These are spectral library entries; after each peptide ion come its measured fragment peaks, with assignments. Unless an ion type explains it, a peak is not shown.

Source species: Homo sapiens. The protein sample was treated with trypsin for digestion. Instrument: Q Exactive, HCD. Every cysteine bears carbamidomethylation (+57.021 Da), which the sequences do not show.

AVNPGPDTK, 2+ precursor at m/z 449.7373
-----
127.086(3) [int(PG-CO)],
129.102(34) [y1-H2O],
130.086(7) [y1-NH3],
143.118(100) [a2],
147.112(16) [y1],
155.081(8) [int(PG)],
171.113(48) [b2],
212.103(7) [int(NP)],
213.086(3) [int(PD)],
214.120(5) [int(VN)],
230.151(3) [y2-H2O],
248.160(32) [y2],
268.129(3) [b3-NH3],
269.125(2) [int(NPG)],
270.108(2) [int(GPD)],
285.155(10) [b3],
307.661(15) [y6++],
314.135(3) [int(PDT)],
364.683(2) [y7++],
367.162(26) [int(PGPD)],
371.156(3) [int(GPDT)],
442.230(3) [y4-H2O],
460.239(16) [y4],
468.205(2) [int(PGPDT)],
517.261(33) [y5],
596.301(11) [y6-H2O],
614.314(82) [y6],
710.351(4) [y7-H2O],
728.356(31) [y7]
-----
ID confidence: 99%

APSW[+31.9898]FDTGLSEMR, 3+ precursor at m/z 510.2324
-----
141.102(24) [a2],
143.118(12) [int(GL-CO)],
157.097(5) [int(PS-CO)],
158.092(9) [y1-NH3],
159.076(3) [int(TG)],
167.082(3) [int(PS-H2O)],
169.097(28) [b2],
171.112(3) [int(GL)],
173.129(2) [int(LS-CO)],
175.119(25) [y1],
185.092(9) [int(PS)],
189.087(10) [int(DT-CO)],
199.071(7) [int(DT-H2O)],
201.123(4) [int(LS)],
217.082(12) [int(DT)],
228.134(2) [a3],
238.118(2) [b3-H2O],
252.615(2) [y4-H2O++],
256.129(11) [b3],
261.620(4) [y4++],
263.102(3) [int(FD)],
289.132(12) [y2-NH3],
306.159(57) [y2],
366.144(1) [int(W[+31.9898]F)],
385.147(4) [int(PSW[+31.9898]-H2O)],
403.161(6) [int(PSW[+31.9898])],
417.192(3) [y3-H2O],
435.203(17) [y3],
456.186(2) [b4-H2O],
504.224(4) [precursor-H2O+++],
505.211(3) [y4-NH3],
522.234(100) [y4],
550.227(3) [int(PSW[+31.9898]F)],
621.266(1) [b5],
635.318(15) [y5],
665.257(5) [int(PSW[+31.9898]FD)],
674.327(4) [y6-H2O],
692.341(26) [y6],
736.294(3) [b6],
793.388(11) [y7],
876.347(2) [b8-H2O],
890.395(3) [y8-H2O],
894.369(2) [b8],
908.416(11) [y8],
1055.483(5) [y9]
-----
ID confidence: 90%

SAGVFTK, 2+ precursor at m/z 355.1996
-----
129.065(3) [int(AG)],
129.102(33) [y1-H2O],
130.086(11) [y1-NH3],
131.082(100) [a2],
131.092(1) [y1-NH3 iso1],
147.113(19) [y1],
157.097(5) [int(GV)],
159.077(31) [b2],
198.087(1) [b3-H2O],
216.098(7) [b3],
221.128(7) [int(FT-CO)],
228.135(3) [int(AGV)],
230.150(9) [y2-H2O],
231.113(1) [int(FT-H2O)],
248.160(34) [y2],
249.123(8) [int(FT)],
304.164(11) [int(GVF)],
375.202(4) [int(AGVF)],
377.219(4) [y3-H2O],
395.229(28) [y3],
405.215(6) [int(GVFT)],
494.298(5) [y4],
533.306(4) [y5-H2O],
551.319(56) [y5],
622.358(14) [y6]
-----
ID confidence: 99%

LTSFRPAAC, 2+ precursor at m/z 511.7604
-----
133.043(7) [immonium C(cam)],
141.102(2) [int(PA-CO)],
161.092(2) [int(TS-CO)],
169.097(2) [int(PA)],
171.076(1) [int(TS-H2O)],
179.048(29) [y1],
187.144(45) [a2],
189.087(3) [int(TS)],
197.128(12) [b2-H2O],
207.113(2) [int(SF-CO)],
215.139(21) [b2],
235.107(27) [int(SF)],
240.133(3) [int(PAA)],
250.086(10) [y2],
284.160(5) [b3-H2O],
391.208(7) [int(SFR)],
418.174(11) [y4],
492.257(3) [int(TSFR)],
557.250(2) [y5-NH3],
574.275(8) [y5],
721.344(15) [y6],
745.437(3) [a7],
773.429(2) [b7],
790.365(2) [y7-H2O],
808.376(100) [y7],
816.475(8) [a8],
844.472(6) [b8],
891.416(3) [y8-H2O],
909.424(43) [y8]
-----
ID confidence: 99%